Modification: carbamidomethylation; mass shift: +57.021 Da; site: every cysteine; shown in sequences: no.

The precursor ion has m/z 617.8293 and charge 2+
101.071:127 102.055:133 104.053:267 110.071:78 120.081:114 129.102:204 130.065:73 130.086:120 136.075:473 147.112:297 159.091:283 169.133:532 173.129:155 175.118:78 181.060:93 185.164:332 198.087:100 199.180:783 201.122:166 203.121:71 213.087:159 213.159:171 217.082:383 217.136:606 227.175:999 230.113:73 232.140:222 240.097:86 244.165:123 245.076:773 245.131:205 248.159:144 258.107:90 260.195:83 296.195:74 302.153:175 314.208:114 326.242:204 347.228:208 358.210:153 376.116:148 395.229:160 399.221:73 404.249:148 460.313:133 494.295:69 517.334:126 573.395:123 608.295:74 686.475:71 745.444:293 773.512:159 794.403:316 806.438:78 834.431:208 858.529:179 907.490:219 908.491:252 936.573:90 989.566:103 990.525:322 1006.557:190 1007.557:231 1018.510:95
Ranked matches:
#1 LMGVTDFINPK [good, 90%]
PTMs: none
Chemical formula: C56H91N13O16S
Mass error: +1.1 ppm
Explained intensity: 21%
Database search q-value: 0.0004
Observed mass: 1233.644 Da
Order not fixed by the main ion series: L1-M2, T5-I8
Identified fragments: {"imm(M)": 104.053, "imm(F)": 120.081, "y1-H2O": 129.102, "y1-NH3": 130.086, "y1": 147.112, "a2": 217.136, "y2": 244.165, "b2": 245.131, "b3": 302.153, "y3": 358.210, "y7": 834.431, "y9": 990.525}

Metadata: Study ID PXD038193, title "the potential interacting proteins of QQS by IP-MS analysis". The origin of the sample is Arabidopsis thaliana. Recorded for this sample: material: anthers; time: flower stage 12-15; genotype: wild type; extract: anti-FLAG immunoprecipitation. The proteins underwent trypsin digestion. Acquisition details: instrument LTQ, fragmentation HCD.